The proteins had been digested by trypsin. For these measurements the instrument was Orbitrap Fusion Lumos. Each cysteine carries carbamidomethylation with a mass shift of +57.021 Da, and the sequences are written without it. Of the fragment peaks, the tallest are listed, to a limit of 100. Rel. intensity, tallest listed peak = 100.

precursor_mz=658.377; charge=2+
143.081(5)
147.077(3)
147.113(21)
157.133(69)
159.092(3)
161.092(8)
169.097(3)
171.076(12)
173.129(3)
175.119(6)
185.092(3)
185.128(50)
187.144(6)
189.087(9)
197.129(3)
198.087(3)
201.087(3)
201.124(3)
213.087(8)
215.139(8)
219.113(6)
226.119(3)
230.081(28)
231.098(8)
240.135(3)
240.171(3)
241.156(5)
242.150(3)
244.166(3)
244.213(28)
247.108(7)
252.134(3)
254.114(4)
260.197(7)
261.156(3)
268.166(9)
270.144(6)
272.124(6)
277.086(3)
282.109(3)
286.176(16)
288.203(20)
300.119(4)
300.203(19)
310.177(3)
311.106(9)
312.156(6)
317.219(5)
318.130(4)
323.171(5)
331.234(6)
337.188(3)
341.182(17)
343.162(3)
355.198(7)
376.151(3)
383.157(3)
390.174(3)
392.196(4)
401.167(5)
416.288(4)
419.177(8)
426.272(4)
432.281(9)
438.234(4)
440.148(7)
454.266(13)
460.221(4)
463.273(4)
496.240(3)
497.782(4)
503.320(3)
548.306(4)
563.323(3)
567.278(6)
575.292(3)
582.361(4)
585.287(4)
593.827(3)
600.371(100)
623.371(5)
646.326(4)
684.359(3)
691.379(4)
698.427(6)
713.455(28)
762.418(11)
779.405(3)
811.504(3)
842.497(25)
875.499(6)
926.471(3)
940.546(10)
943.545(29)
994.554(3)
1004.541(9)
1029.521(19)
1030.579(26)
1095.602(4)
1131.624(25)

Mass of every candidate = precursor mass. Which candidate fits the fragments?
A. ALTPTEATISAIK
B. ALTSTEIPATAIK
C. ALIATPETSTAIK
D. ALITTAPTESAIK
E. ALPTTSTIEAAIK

The answer is B. Matched b and y ions per candidate: 8 for A, 13 for B, 6 for C, 5 for D and 5 for E.

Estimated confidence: very strong
Peak labels: 147.113 = y1; 260.197 = y2; 331.234 = y3; 432.281 = y4; 503.320 = y5; 600.371 = y6; 713.455 = y7; 842.497 = y8; 943.545 = y9; 1030.579 = y10; 1131.624 = y11; 185.128 = b2; 286.176 = b3; 582.361 = y6-H2O; 463.273 = y9-H2O^2+; 268.166 = b3-H2O; 355.198 = b4-H2O; 585.287 = b6-H2O; 157.133 = a2; 161.092 = int TS-CO; 169.097 = int PA; 171.076 = int TS-H2O; 187.144 = int LT-CO; 189.087 = int TS; 197.129 = int LT-H2O; 213.087 = int TE-H2O; 215.139 = int LT; 231.098 = int TE; 252.134 = int PAT-H2O; 270.144 = int PAT; 300.119 = int STE-H2O; 318.130 = int STE; 341.182 = int PATA; 419.177 = int TSTE; 454.266 = int PATAI